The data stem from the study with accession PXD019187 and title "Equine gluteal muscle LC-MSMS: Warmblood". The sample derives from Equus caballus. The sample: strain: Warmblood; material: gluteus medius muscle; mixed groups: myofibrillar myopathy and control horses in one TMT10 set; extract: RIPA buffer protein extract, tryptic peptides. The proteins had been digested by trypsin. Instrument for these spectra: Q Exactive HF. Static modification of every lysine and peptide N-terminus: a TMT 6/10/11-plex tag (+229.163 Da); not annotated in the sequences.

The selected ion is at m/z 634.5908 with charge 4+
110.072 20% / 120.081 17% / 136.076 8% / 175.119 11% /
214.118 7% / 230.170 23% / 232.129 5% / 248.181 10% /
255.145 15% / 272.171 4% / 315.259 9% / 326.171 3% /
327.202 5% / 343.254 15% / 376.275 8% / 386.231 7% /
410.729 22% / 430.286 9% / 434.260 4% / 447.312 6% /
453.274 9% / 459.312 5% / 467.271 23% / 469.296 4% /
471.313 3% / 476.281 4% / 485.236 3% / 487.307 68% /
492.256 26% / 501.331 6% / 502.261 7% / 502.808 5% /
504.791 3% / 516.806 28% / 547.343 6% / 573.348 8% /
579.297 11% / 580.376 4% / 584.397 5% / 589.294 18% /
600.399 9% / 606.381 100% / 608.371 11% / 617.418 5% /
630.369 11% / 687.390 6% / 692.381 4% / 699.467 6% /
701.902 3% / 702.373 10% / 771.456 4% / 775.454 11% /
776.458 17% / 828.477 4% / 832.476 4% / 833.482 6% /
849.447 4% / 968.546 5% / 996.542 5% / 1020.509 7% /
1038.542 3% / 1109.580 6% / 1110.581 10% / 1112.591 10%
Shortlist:
1. IAGHPDIVINNAAGNFISPTER: confident, 99%
PTMs: only the fixed ones; Molecular formula: C109[13C]4H180N31[15N]O34; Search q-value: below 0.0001; Neutral mass: 2534.334 Da
Peak labels:
mz,ion
175.119,y1 +R
502.261,y4 +PTE
589.294,y5 +S
702.373,y6 +I
849.447,y7 +F
1020.509,y9 +GN
343.254,b1 +I
471.313,b3 +AG
608.371,b4 +H
410.729,b6++ +PD
467.271,b7++ +I
516.806,b8++ +V
573.348,b9++ +I
630.369,b10++ +N
687.390,b11++ +N
485.236,y4-NH3
315.259,a1
580.376,a4
326.171,internal PDI
327.202,internal VIN
110.072,H immonium
120.081,F immonium
230.170,whole tag
Another precursor seems to contribute: GFLIDGYPR (2+), giving y2 272.171, b2 434.260, y4 492.256, b3 547.343, b5 775.454, b6 832.476